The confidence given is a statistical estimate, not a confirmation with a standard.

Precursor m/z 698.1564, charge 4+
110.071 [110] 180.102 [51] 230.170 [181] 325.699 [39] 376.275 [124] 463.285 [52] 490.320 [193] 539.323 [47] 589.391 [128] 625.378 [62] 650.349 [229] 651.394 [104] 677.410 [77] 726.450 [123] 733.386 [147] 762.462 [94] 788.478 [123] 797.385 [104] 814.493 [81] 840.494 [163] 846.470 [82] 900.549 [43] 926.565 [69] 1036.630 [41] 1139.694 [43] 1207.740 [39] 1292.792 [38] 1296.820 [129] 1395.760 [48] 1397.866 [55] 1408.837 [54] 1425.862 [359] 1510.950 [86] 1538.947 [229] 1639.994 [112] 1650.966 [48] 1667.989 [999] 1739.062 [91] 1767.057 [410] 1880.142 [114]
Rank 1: [TMT6plex]-FLVHNVK[TMT6plex]ELEVLLM[Oxidation]C[Carbamidomethyl]NK[TMT6plex]
Posterior probability: 0.99
Modified residues: a TMT 6/10/11-plex tag on the N-terminus, a TMT 6/10/11-plex tag on K7, oxidation on M14, carbamidomethylation on C15 and a TMT 6/10/11-plex tag on K17
Precursor mass error: +0.5 ppm
Matched intensity: 80%
Bond coverage: 13 of 16
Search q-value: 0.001
Source protein: Large ribosomal subunit protein eL32 (RPL32, P62910)
Position in protein: 77-93
Taxon: Homo sapiens
Residues the ladder does not order: F1-L2, V6-K7, C15-N16
Annotated peaks: immonium H 110.071, tag ion 230.170, y1 376.275, b2 490.320, b3 589.391, y3 650.349, b4 726.450, y4-CH4SO 733.386, y4 797.385, b5 840.494, y5-CH4SO 846.470, b7 1296.820, a8 1397.866, b8-NH3 1408.837, b8 1425.862, a9 1510.950, b9 1538.947, a10 1639.994, b10-NH3 1650.966, b10 1667.989, a11 1739.062, b11 1767.057, b12 1880.142

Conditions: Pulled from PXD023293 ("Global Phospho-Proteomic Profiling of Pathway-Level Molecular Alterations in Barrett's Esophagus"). This one is from Homo sapiens. Experimental condition: material: esophageal biopsy; multiplexed: Barrett's esophagus, paired adjacent normal and non-Barrett's control biopsies. Protease used: trypsin. Acquisition was done on Q Exactive HF-X. The peak lists were processed by MaxQuant, which moves fragments of known charge to their 1+ m/z.